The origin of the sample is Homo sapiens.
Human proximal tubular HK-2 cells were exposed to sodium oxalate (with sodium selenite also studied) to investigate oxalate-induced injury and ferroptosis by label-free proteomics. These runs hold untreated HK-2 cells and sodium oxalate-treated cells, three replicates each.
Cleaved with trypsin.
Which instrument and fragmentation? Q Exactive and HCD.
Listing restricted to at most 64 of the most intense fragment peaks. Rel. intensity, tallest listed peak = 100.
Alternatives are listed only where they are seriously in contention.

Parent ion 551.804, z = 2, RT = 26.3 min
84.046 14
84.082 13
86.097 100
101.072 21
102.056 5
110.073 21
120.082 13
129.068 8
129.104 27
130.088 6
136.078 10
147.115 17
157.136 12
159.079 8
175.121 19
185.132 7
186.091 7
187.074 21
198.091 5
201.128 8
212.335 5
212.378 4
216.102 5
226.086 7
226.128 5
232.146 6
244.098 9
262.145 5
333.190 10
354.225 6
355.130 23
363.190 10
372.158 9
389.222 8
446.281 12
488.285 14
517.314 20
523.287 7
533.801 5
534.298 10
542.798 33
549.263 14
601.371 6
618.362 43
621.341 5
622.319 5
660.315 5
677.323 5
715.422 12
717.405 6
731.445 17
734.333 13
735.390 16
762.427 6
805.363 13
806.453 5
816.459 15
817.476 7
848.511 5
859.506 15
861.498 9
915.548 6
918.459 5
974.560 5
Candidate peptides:
1. QDQLTALTGR: 99%
Modified residues: none
Theoretical neutral mass: 1101.5778 Da
Cleavages seen: 8 of 9
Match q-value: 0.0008
Source protein: Malate dehydrogenase, mitochondrial (MDH2, P40926)
Location: 220-229
Taxon: Homo sapiens
Cleavage: one end was not made by the enzyme
Order not fixed by the main ion series: Q1-D2
Fragment ions:
84.046: immonium Q-NH3
86.097: immonium L/I
101.072: a1
157.136: int AL-CO
159.079: int TG
175.121: y1
185.132: int AL
216.102: a2
226.086: b2-H2O
232.146: y2
244.098: b2
333.190: y3
355.130: b3-NH3
372.158: b3
446.281: y4
517.314: y5
542.798: parent-H2O++
618.362: y6
731.445: y7
859.506: y8